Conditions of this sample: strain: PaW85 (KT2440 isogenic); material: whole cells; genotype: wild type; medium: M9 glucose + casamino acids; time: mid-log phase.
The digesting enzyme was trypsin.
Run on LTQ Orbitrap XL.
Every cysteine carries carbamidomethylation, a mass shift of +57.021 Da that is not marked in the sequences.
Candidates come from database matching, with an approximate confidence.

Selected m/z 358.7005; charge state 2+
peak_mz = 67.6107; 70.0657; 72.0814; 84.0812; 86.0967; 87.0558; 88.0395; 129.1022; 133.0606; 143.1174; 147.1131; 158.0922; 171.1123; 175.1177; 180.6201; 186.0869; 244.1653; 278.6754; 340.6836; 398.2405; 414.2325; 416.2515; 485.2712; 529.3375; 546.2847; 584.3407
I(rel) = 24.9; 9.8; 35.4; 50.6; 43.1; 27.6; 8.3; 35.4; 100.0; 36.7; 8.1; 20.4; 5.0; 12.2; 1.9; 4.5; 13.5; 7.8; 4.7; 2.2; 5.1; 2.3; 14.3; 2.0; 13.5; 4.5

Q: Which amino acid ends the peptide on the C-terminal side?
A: Asparagine [N].

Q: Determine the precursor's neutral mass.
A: 715.386 Da, i.e. (m/z − 1.00728) × 2.

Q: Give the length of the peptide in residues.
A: It contains 7 residues.

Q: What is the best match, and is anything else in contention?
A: GLKDAVN
Estimated confidence: probable

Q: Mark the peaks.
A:
  133.0606 y1
  546.2847 y5
  171.1123 b2
  414.2325 b4
  485.2712 b5
  584.3407 b6
  143.1174 a2
  72.0814 immonium V
  84.0812 immonium K-NH3
  86.0967 immonium L/I
  87.0558 immonium N
  88.0395 immonium D

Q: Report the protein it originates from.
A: DNA-binding protein HU-beta (hupB, Q88KI7), residues 84 to 90.